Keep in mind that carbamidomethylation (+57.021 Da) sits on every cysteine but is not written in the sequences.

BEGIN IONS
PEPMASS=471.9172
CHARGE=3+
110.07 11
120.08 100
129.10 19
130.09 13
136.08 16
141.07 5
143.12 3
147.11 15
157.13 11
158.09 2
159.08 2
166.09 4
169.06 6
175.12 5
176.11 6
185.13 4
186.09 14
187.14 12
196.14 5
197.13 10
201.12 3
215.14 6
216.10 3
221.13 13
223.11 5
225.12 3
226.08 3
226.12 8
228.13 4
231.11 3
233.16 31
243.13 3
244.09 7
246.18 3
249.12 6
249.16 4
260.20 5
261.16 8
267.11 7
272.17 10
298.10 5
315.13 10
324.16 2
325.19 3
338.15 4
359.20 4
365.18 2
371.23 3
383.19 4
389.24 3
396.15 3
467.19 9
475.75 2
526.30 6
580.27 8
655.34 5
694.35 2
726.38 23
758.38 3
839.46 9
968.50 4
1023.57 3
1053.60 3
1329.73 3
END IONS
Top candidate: FLANEIAEHELK (99%)
Calculated monoisotopic mass: 1412.7300 Da
Mass error: -0.1 ppm
Residues the ladder does not order: F1-L2, A3-N4
Assignments: H immonium 110.07; F immonium 120.08; y1-H2O 129.10; y1-NH3 130.09; y1 147.11; internal-LA-CO 157.13; internal-AN-CO 158.09; internal-LA 185.13; internal-AN 186.09; internal-EI-CO 215.14; internal-NE-CO 216.10; internal-EI-H2O 225.12; internal-NE-H2O 226.08; a2 233.16; internal-EI 243.13; internal-NE 244.09; y2 260.20; b2 261.16; internal-EH 267.11; internal-ANE 315.13; internal-AEH 338.15; y3-H2O 371.23; y3 389.24; internal-EHE 396.15; internal-AEHE 467.19; y8-H2O^2+ 475.75; y4 526.30; y5 655.34; y6 726.38; y7 839.46; y8 968.50

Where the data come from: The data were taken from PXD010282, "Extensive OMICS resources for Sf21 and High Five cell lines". The study covers Spodoptera frugiperda and Trichoplusia ni. The sample: strain: Sf21; material: cells; extract: tryptic peptides, high pH reversed-phase prefractionated; method: MaxQuant Andromeda peak list, HCD FTMS. The peptides come from proteins digested with trypsin. Note that fragments of known charge are reported as if singly charged.